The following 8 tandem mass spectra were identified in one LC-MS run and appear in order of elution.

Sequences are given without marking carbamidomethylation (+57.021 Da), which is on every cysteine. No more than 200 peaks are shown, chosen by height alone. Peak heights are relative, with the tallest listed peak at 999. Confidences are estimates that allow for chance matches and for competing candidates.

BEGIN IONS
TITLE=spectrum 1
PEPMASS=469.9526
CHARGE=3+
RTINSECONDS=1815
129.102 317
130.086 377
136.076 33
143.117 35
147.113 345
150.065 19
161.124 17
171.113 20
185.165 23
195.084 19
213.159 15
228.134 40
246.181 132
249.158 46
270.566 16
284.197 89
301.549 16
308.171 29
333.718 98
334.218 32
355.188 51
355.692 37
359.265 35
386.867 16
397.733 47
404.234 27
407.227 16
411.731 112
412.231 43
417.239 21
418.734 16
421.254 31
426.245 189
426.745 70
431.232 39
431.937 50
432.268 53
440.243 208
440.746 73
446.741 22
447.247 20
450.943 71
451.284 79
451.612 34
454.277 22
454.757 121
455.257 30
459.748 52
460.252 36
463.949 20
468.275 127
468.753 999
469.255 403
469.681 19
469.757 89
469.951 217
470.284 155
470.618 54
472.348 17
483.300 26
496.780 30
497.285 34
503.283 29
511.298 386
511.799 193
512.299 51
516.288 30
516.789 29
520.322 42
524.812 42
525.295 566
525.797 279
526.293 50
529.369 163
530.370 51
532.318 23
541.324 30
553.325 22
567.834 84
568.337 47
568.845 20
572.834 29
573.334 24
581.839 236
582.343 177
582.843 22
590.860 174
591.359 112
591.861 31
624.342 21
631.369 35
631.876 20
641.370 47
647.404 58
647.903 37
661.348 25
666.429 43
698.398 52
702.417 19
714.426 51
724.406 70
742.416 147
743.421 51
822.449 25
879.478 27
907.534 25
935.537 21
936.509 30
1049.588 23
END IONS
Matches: {"GGIVRTGTHGLLVK": 0.99}
Source protein: Alpha-2-macroglobulin (A2M, P01023)
Residues: 503-516
Identified fragments: y1-H2O (129.102), y1-NH3 (130.086), int. GI-CO (143.117), y1 (147.113), int. GI (171.113), int. IV-CO (185.165), int. IV (213.159), b3 (228.134), y2 (246.181), int. GLL (284.197), int. HGL (308.171), y6²⁺ (333.718), y6²⁺ 13C (334.218), y3 (359.265), y8-NH3²⁺ (404.234), int. HGLL (421.254), y12³⁺ (431.937), y12³⁺ 13C (432.268), b9²⁺ (440.243), b9²⁺ 13C (440.746), y13³⁺ (450.943), y9-NH3²⁺ (454.757), y9-NH3²⁺ 13C (455.257), b10-H2O²⁺ (459.748), b10-H2O²⁺ 13C (460.252), prec-H2O³⁺ (463.949), prec³⁺ (469.951), prec³⁺ 13C (470.284), prec³⁺ 13C2 (470.618), y4 (472.348), b5 (483.300), b11-H2O²⁺ (516.288), b11-H2O²⁺ 13C (516.789), b11²⁺ (525.295), b11²⁺ 13C (525.797), b11²⁺ 13C2 (526.293), y5 (529.369), y5 13C (530.370), y10-H2O²⁺ (532.318), y10²⁺ (541.324), b12-H2O²⁺ (572.834), b12-H2O²⁺ 13C (573.334), b12²⁺ (581.839), b12²⁺ 13C (582.343), b12²⁺ 13C2 (582.843), y11²⁺ (590.860), y11²⁺ 13C (591.359), y11²⁺ 13C2 (591.861), b7-NH3 (624.342), b13²⁺ (631.369), b13²⁺ 13C (631.876), b7 (641.370), y12²⁺ (647.404), y12²⁺ 13C (647.903), y6 (666.429), a8 (714.426), b8-H2O (724.406), b8 (742.416), b8 13C (743.421), b9 (879.478), y9-H2O (907.534), b10 (936.509), b11 (1049.588)

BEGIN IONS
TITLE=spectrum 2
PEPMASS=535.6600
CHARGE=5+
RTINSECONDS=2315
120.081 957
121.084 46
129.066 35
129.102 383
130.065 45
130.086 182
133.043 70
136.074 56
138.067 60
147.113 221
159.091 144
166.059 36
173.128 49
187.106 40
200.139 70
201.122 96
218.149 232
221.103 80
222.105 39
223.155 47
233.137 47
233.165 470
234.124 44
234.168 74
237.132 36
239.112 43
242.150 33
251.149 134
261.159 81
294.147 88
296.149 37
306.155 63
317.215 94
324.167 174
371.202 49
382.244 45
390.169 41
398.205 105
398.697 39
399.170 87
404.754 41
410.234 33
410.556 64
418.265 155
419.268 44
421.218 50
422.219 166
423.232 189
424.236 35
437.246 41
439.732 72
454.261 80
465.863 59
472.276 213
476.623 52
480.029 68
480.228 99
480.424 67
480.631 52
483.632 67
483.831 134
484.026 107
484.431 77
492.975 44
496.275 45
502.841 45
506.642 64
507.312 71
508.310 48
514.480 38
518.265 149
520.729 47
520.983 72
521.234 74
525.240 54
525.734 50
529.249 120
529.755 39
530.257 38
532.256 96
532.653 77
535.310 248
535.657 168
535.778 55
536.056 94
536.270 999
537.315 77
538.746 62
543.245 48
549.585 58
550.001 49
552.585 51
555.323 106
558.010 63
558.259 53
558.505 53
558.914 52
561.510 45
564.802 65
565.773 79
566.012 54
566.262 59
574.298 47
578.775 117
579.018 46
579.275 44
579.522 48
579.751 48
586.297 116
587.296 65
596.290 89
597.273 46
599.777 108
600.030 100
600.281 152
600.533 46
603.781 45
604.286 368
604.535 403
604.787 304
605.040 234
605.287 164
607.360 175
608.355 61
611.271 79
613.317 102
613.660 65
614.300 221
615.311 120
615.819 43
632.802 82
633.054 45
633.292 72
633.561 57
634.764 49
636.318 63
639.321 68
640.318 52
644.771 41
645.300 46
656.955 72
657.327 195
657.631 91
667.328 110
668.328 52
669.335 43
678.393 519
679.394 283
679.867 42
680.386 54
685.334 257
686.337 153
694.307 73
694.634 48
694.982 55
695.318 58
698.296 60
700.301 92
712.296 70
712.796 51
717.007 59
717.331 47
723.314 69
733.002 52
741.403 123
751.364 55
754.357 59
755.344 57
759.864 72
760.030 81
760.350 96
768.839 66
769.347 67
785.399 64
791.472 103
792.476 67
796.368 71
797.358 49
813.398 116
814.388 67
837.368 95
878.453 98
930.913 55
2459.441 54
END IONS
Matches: {"FLHQERMDVCETHLHWHTVAK": 0.99}
Source protein: Amyloid-beta precursor protein (APP, P05067)
Residues: 135-155
Identified fragments: imm(F) (120.081), imm(F) 13C (121.084), y1-H2O (129.102), y1-NH3 (130.086), imm(C(cam)) (133.043), y1 (147.113), imm(W) (159.091), y2-H2O (200.139), y2-NH3 (201.122), y2 (218.149), a2 (233.165), a2 13C (234.168), b2 (261.159), y3 (317.215), y6²⁺ (371.202), y10³⁺ (410.556), y4 (418.265), y4 13C (419.268), y7²⁺ (439.732), y19⁵⁺ (483.632), y19⁵⁺ 13C (483.831), y8²⁺ (496.275), b8-NH3²⁺ (520.729), b8²⁺ (529.249), b8²⁺ 13C (529.755), b8²⁺ 13C2 (530.257), prec-NH3⁵⁺ (532.256), prec⁵⁺ (535.657), y5-H2O (537.315), y5 (555.323), y9²⁺ (564.802), b9²⁺ (578.775), b9²⁺ 13C (579.275), b15³⁺ (645.300), y17³⁺ (717.007), b11²⁺ (723.314), y6 (741.403), y12-NH3²⁺ (751.364), y12²⁺ (759.864), y7 (878.453)

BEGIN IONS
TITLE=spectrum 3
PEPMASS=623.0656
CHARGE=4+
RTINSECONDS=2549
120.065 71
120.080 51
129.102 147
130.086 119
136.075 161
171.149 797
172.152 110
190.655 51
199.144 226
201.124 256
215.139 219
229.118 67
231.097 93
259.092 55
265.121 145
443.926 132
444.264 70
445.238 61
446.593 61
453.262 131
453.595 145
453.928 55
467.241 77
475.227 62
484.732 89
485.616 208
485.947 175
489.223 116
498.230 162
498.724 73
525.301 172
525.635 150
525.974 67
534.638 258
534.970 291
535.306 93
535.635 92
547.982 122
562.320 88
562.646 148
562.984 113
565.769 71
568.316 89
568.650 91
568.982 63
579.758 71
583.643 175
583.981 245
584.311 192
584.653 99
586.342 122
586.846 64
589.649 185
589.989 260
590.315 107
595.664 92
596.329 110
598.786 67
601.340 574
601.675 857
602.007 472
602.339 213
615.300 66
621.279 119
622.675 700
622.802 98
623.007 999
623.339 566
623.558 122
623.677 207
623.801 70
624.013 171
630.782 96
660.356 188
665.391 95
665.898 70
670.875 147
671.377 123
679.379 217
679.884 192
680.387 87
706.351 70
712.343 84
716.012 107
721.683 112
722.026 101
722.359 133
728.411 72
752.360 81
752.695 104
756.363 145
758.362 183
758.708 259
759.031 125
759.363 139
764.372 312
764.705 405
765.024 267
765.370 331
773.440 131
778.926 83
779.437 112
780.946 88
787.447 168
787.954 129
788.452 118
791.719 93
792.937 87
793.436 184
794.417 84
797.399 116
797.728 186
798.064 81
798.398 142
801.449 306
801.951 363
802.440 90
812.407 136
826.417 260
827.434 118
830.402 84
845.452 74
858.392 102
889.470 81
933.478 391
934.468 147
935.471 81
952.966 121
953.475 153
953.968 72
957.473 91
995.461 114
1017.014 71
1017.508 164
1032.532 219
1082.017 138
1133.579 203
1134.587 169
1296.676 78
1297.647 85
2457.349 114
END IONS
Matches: {"VVEEQESRVHYTVCIWRNGK": 0.99}
Identified fragments: y1-H2O (129.102), y1-NH3 (130.086), imm(Y) (136.075), a2 (171.149), a2 13C (172.152), b2 (199.144), y7²⁺ (467.241), y5 (660.356), y18³⁺ (764.372), y18³⁺ 13C (764.705), y6 (773.440), y19³⁺ (797.399), y19³⁺ 13C (797.728), y19³⁺ 13C2 (798.064), y19³⁺ 13C3 (798.398), y7 (933.478), y15²⁺ (952.966), y15²⁺ 13C (953.475), b8 (957.473), y16²⁺ (1017.014), y16²⁺ 13C (1017.508), y8 (1032.532), y9 (1133.579), y9 13C (1134.587), y10 (1296.676)

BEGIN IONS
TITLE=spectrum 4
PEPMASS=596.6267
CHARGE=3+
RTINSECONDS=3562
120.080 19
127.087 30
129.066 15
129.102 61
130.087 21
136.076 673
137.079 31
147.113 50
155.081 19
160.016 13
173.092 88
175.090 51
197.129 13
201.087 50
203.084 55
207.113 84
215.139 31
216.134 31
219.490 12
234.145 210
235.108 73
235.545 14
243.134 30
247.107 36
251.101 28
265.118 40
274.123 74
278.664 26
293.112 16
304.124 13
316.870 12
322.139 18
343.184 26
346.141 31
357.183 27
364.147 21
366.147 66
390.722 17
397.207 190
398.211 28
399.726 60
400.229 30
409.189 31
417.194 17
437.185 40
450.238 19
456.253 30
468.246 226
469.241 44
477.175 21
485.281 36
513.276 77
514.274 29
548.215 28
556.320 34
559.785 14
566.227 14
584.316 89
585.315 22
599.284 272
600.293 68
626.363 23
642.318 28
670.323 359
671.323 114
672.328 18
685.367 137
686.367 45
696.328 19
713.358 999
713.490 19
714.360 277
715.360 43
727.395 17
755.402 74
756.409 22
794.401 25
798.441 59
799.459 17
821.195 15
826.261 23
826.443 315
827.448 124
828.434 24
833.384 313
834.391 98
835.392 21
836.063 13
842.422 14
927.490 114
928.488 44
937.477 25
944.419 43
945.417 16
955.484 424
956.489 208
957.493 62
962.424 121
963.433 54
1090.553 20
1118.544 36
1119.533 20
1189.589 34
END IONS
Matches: {"AEVRGAEIEYAMAYSK": 0.99}
Source protein: Myeloid-derived growth factor (MYDGF, Q969H8)
Residues: 110-125
Identified fragments: int. GA (129.066), y1-H2O (129.102), y1-NH3 (130.087), imm(Y) (136.076), imm(Y) 13C (137.079), y1 (147.113), a2 (173.092), int. AM-CO (175.090), b2 (201.087), int. AM (203.084), int. YA-CO (207.113), int. EI-CO (215.139), y2-H2O (216.134), y2 (234.145), int. YA (235.108), int. EI (243.134), int. YS (251.101), int. EY-CO (265.118), int. AMA (274.123), int. EY (293.112), int. AYS (322.139), b7²⁺ (357.183), int. YAM (366.147), y3 (397.207), y3 13C (398.211), y7²⁺ (417.194), int. YAMA (437.185), y4-H2O (450.238), b4 (456.253), y4 (468.246), b9-H2O²⁺ (469.241), a5 (485.281), b5 (513.276), a6 (556.320), b6 (584.316), b6 13C (585.315), y5 (599.284), y5 13C (600.293), y6 (670.323), y6 13C (671.323), y6 13C2 (672.328), a7 (685.367), a7 13C (686.367), b13²⁺ (696.328), b7 (713.358), b7 13C (714.360), b7 13C2 (715.360), y14²⁺ (794.401), a8 (798.441), b8 (826.443), b8 13C (827.448), y7 (833.384), y7 13C (834.391), y7 13C2 (835.392), a9 (927.490), a9 13C (928.488), b9-H2O (937.477), y8-H2O (944.419), y8-H2O 13C (945.417), b9 (955.484), b9 13C (956.489), b9 13C2 (957.493), y8 (962.424), y8 13C (963.433), a10 (1090.553), b10 (1118.544), b11 (1189.589)

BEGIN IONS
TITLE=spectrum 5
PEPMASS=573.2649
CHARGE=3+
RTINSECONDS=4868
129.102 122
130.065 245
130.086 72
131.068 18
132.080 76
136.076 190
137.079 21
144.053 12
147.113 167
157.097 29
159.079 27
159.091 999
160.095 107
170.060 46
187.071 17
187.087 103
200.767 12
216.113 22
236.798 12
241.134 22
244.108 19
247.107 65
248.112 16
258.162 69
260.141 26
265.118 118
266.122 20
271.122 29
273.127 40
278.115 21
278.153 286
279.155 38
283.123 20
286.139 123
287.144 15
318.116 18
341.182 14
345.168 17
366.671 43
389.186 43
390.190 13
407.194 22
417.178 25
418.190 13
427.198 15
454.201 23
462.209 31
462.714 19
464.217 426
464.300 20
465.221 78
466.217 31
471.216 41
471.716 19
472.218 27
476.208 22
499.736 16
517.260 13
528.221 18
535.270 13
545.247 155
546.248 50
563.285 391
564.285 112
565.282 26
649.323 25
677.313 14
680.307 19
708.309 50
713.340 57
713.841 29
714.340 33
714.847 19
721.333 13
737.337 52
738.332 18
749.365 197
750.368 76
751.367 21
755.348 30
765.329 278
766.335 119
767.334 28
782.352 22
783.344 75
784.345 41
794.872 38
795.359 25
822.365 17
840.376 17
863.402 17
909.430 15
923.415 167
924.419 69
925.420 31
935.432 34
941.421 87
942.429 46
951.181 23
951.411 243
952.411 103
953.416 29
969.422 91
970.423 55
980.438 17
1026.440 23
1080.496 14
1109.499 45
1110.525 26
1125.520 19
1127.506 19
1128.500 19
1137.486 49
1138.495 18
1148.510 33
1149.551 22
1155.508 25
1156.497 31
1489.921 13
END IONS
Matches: {"EYNRYGWWVGEMK": 0.99}
Source protein: Src kinase-associated phosphoprotein 2 (SKAP2, O75563)
Residues: 330-342
Identified fragments: y1-H2O (129.102), y1-NH3 (130.086), imm(Y) (136.076), imm(Y) 13C (137.079), y1 (147.113), int. VG (157.097), imm(W) (159.091), imm(W) 13C (160.095), int. GE (187.071), int. GW-CO (216.113), int. GW (244.108), y2-H2O (260.141), a2 (265.118), a2 13C (266.122), b4-H2O²⁺ (273.127), int. YN (278.115), y2 (278.153), y2 13C (279.155), int. VGE (286.139), int. VGE 13C (287.144), y6-NH3²⁺ (366.671), y3-H2O (389.186), y3-H2O 13C (390.190), y3 (407.194), int. VGEM (417.178), y4 (464.217), y4 13C (465.221), int. WVGE (472.218), b7-H2O²⁺ (476.208), b4-H2O (545.247), b4-H2O 13C (546.248), y5 (563.285), y5 13C (564.285), b5-H2O (708.309), y11²⁺ (713.340), y11²⁺ 13C (713.841), y11²⁺ 13C2 (714.340), y11²⁺ 13C3 (714.847), y6 (749.365), y6 13C (750.368), y6 13C2 (751.367), a6 (755.348), b6-H2O (765.329), b6-H2O 13C (766.335), b6-H2O 13C2 (767.334), b6 (783.344), b6 13C (784.345), y12²⁺ (794.872), a7 (941.421), a7 13C (942.429), b7-H2O (951.411), b7-H2O 13C (952.411), b7-H2O 13C2 (953.416), b7 (969.422), b7 13C (970.423), a8 (1127.506), a8 13C (1128.500), b8-H2O (1137.486), b8-H2O 13C (1138.495), b8 (1155.508)

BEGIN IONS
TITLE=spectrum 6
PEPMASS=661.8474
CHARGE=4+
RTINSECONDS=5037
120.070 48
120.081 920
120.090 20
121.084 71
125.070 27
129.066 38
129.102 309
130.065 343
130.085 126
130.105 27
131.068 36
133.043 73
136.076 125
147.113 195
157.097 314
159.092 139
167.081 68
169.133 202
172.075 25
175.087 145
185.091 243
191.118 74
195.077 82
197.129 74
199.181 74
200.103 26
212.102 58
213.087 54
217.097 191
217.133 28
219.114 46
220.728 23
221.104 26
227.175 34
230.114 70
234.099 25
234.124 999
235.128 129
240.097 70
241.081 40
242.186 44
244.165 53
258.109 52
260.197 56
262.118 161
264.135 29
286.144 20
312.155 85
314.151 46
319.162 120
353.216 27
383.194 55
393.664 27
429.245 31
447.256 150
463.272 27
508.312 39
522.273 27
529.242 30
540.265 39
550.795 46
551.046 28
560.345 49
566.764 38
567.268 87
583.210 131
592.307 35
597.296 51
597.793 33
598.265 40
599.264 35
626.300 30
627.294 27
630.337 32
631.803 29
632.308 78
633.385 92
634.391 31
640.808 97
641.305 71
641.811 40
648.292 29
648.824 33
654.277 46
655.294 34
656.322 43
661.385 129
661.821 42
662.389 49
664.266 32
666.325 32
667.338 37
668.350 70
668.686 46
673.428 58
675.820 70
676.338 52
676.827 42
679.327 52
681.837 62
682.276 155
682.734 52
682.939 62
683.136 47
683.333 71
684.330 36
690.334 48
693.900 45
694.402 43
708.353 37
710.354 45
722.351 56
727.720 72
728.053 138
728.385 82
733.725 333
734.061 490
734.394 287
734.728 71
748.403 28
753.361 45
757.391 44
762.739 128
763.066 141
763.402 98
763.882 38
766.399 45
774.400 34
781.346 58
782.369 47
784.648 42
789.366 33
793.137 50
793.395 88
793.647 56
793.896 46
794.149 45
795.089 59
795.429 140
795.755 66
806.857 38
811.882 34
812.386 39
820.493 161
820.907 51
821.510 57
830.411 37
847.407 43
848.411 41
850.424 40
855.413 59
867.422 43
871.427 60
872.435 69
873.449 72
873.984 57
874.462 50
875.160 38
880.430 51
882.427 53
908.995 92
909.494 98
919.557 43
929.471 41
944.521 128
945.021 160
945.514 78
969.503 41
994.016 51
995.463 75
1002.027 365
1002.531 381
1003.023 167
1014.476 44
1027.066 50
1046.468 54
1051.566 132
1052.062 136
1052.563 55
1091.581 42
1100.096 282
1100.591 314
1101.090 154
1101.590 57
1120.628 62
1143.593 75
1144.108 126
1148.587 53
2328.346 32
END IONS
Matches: {"NFPSPVDAAFRQGHNSVFLIKGDK": 0.99}
Source protein: Hemopexin (HPX, P02790)
Residues: 92-115
Identified fragments: imm(F) (120.081), imm(F) 13C (121.084), y1-H2O (129.102), y1-NH3 (130.085), y1-H2O 13C (130.105), y1 (147.113), int. PS-CO (157.097), int. PS-H2O (167.081), int. PV-CO (169.133), int. PS (185.091), int. AF-CO (191.118), int. PV (197.129), int. LI-CO (199.181), int. AF (219.114), int. LI (227.175), a2 (234.124), a2 13C (235.128), int. IK (242.186), int. DAA (258.109), b2 (262.118), int. PVD (312.155), y3 (319.162), int. PVDA (383.194), y4-H2O (429.245), y4 (447.256), y5 (560.345), y18³⁺ (668.350), y18³⁺ 13C (668.686), y6 (673.428), y20³⁺ (733.725), y20³⁺ 13C (734.061), y20³⁺ 13C2 (734.394), y20³⁺ 13C3 (734.728), y21³⁺ (762.739), b22³⁺ (795.089), b22³⁺ 13C (795.429), y7 (820.493), y16²⁺ (908.995), y16²⁺ 13C (909.494), y8 (919.557), y17²⁺ (944.521), y17²⁺ 13C (945.021), y17²⁺ 13C2 (945.514), y18²⁺ (1002.027), y18²⁺ 13C (1002.531), y19²⁺ (1051.566), y19²⁺ 13C (1052.062), y19²⁺ 13C2 (1052.563), y20-NH3²⁺ (1091.581), y20²⁺ (1100.096), y20²⁺ 13C (1100.591), y20²⁺ 13C2 (1101.090), y20²⁺ 13C3 (1101.590), y10 (1120.628), y21²⁺ (1143.593)

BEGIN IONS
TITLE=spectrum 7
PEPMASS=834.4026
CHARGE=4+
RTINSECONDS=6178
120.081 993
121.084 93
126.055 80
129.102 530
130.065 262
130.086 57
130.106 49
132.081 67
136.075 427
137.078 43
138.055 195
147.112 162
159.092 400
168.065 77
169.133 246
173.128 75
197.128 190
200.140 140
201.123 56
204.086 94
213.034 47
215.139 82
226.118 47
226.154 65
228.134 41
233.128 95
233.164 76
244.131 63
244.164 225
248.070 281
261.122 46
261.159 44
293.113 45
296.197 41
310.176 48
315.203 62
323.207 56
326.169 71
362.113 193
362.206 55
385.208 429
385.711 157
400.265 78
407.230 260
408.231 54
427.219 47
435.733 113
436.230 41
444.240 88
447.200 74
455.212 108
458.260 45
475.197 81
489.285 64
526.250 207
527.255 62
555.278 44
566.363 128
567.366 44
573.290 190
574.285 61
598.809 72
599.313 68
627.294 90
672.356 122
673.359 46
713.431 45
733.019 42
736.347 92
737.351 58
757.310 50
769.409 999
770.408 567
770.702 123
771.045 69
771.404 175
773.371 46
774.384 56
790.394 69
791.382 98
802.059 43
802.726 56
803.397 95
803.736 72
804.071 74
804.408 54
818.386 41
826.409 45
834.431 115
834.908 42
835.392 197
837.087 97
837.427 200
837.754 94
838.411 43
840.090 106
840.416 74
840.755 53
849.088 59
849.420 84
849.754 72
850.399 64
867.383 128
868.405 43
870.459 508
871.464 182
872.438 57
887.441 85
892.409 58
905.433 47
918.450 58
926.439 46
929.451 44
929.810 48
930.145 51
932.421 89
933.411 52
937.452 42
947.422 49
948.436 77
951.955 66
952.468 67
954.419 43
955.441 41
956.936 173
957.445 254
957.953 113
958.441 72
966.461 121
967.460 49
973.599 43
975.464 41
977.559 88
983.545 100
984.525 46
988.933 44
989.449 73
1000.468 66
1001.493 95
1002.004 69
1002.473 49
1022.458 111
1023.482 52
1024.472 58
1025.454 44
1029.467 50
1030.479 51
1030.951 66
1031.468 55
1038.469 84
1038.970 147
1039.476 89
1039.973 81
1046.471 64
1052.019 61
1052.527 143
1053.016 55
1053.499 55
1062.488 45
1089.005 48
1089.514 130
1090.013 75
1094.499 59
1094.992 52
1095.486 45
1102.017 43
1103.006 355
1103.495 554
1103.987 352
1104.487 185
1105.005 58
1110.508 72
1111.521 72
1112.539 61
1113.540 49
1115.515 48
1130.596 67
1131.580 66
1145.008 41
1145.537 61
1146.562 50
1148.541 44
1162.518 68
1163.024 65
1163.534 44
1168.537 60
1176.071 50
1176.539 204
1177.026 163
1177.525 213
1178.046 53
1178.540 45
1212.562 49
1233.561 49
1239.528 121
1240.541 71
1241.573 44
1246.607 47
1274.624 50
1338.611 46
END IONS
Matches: {"IDKTDYMVGSYGPRAEEYEFLTPVEEAPK": 0.99}
Source protein: Rho GDP-dissociation inhibitor 1 (ARHGDIA, P52565)
Residues: 139-167
Identified fragments: imm(F) (120.081), imm(F) 13C (121.084), y1-H2O (129.102), y1-NH3 (130.086), y1-H2O 13C (130.106), imm(Y) (136.075), imm(Y) 13C (137.078), y1 (147.112), int. PV-CO (169.133), int. PV (197.128), a2 (201.123), int. LT (215.139), y2-H2O (226.154), int. FL-CO (233.164), int. DK (244.131), y2 (244.164), int. FL (261.159), int. EY (293.113), y3 (315.203), int. PVE (326.169), int. FLT (362.206), y7²⁺ (385.208), y7²⁺ 13C (385.711), y4-NH3 (427.219), y8²⁺ (435.733), y4 (444.240), int. PVEE (455.212), b4 (458.260), int. PVEEA (526.250), int. PVEEA 13C (527.255), b5-H2O (555.278), b5 (573.290), y6 (672.356), y6 13C (673.359), b6 (736.347), b6 13C (737.351), y7 (769.409), y7 13C (770.408), y21³⁺ (790.394), b7 (867.383), y8 (870.459), y8 13C (871.464), b16²⁺ (892.409), b8-H2O (948.436), b17²⁺ (956.936), b17²⁺ 13C (957.445), b17²⁺ 13C2 (957.953), b8 (966.461), b8 13C (967.460), y9 (983.545), b9 (1023.482), b18-H2O²⁺ (1029.467), b18²⁺ (1038.469), b18²⁺ 13C (1038.970), b18²⁺ 13C2 (1039.476), b18²⁺ 13C3 (1039.973), b19-NH3²⁺ (1094.499), b19-NH3²⁺ 13C (1094.992), b19-NH3²⁺ 13C2 (1095.486), b19²⁺ (1103.006), b10 (1110.508), b10 13C (1111.521), y10 (1130.596), y21-H2O²⁺ (1176.071), b20²⁺ (1176.539)

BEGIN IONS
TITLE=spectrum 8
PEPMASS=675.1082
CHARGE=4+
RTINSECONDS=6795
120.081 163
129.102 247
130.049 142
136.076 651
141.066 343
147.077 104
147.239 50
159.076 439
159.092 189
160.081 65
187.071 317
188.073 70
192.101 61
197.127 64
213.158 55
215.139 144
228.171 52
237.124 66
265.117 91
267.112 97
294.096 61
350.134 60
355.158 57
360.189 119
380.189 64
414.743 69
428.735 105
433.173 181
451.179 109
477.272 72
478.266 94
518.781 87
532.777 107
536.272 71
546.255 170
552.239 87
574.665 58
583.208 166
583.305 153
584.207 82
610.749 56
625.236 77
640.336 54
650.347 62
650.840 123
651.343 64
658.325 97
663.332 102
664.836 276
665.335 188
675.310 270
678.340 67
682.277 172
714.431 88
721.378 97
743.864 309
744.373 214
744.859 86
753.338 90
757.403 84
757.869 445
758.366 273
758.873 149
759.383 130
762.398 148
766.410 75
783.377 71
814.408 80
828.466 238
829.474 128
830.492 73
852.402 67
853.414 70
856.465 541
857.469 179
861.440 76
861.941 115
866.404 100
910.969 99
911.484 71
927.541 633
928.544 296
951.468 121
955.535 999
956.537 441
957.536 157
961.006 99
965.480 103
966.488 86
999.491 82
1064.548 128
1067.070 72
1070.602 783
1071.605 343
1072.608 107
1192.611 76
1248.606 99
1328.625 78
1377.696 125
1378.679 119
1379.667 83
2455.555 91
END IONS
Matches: {"GEYTLVVKWGDEHIPGSPYRVVVP": 0.99}
Source protein: Filamin-A (FLNA, P21333)
Residues: 2624-2647
Identified fragments: imm(Y) (136.076), a2 (159.076), imm(W) (159.092), a2 13C (160.081), b2 (187.071), b2 13C (188.073), y2-H2O (197.127), int. LV (213.158), y2 (215.139), int. VK (228.171), int. YT-CO (237.124), int. YT (265.117), b3 (350.134), int. EHI (380.189), b4-H2O (433.173), b4 (451.179), int. YTLV (477.272), y9-H2O²⁺ (478.266), b5-H2O (546.255), b6 (663.332), int. PYRVVV (714.431), b13²⁺ (757.869), b13²⁺ 13C (758.366), b13²⁺ 13C2 (758.873), b7 (762.398), b14²⁺ (814.408), b23³⁺ (861.440), y9-H2O (955.535), y9-H2O 13C (956.537), y9-H2O 13C2 (957.536), y10 (1070.602), y10 13C (1071.605), y10 13C2 (1072.608), b21²⁺ (1192.611), b11 (1248.606), b12 (1377.696)

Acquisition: Species sampled: Homo sapiens. The study compares the secreted proteome of human bone marrow mesenchymal stromal cells with that of leukocyte- and platelet-rich fibrin, an established growth-factor therapy, in the context of wound healing and regeneration. Conditioned media from three donors per group were analysed by label-free quantitative proteomics, with an additional pooled sample per group. Conditioned media (48 h supplement-free culture or L-PRF), 3 kDa ultrafiltration, BCA assay, 10 µg protein trypsin digested; 0.5 µg peptides on Ultimate 3000 nano-LC with Orbitrap Exploris 480, label-free quantitation. Sample details: material: L-PRF conditioned medium; extract: conditioned medium, 3 kDa ultrafiltration. Proteins were proteolysed with trypsin. The fragmentation method was HCD.